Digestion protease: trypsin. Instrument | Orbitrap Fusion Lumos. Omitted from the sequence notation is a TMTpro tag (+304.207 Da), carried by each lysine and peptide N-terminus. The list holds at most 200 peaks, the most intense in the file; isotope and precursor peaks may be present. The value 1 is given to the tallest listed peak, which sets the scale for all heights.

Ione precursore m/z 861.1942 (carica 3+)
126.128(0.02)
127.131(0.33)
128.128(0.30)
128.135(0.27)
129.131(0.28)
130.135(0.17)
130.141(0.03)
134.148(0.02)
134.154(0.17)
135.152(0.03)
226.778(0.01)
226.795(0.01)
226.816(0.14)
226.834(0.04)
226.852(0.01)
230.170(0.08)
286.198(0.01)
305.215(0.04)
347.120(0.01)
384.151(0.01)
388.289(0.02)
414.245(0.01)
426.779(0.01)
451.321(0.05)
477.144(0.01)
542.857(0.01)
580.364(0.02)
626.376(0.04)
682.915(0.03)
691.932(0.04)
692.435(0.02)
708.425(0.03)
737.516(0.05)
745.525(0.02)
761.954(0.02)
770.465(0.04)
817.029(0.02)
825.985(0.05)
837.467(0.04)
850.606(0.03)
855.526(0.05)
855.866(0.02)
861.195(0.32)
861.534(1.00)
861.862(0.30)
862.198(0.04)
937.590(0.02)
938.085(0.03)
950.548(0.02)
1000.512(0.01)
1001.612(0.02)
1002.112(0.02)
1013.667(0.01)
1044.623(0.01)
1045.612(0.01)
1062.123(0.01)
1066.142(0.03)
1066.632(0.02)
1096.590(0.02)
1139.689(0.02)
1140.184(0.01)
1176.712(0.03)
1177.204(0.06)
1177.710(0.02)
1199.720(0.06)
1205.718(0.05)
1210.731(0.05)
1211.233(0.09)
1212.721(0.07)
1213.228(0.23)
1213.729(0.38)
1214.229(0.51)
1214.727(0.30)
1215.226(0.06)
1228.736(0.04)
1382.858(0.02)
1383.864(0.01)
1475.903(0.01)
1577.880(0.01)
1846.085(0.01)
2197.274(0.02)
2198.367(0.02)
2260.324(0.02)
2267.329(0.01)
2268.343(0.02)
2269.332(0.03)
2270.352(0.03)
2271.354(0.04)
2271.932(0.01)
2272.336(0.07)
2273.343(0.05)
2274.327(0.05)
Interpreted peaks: 451.32 -> y1 +K; 580.36 -> y2 +E; 708.43 -> y3 +Q; 837.47 -> y4 +E; 950.55 -> y5 +L; 1382.86 -> y6 +K; 691.93 -> y6++; 737.52 -> b1 +K; 850.61 -> b2 +I; 1013.67 -> b3 +Y; 542.86 -> b4++ +A; 1199.72 -> b5 +D; 937.59 -> b8++ +KLE; 1001.61 -> b9++ +Q; 1066.14 -> b10++ +E; 682.92 -> y6-H2O++; 855.53 -> precursor-NH3+++; 861.20 -> precursor+++; 305.22 -> intact tag; 126.13 -> reporter ion; 127.13 -> reporter ion; 128.13 -> reporter ion; 128.14 -> reporter ion; 129.13 -> reporter ion; 130.14 -> reporter ion; 130.14 -> reporter ion; 134.15 -> reporter ion; 134.15 -> reporter ion; 135.15 -> reporter ion; 692.44 -> y6++ M+1; 855.87 -> precursor-NH3+++ M+1; 938.09 -> b8++ M+1; 1002.11 -> b9++ M+1; 1383.86 -> y6 M+1
First choice: KIYADKLEQEK, 99%
Molecular formula: C93[13C]28H201N19[15N]8O32
Precursor error: -1.0 ppm
Bonds covered: 10 of 10
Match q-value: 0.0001
Precursor neutral mass: 2580.561 Da
Residues the ladder does not order: none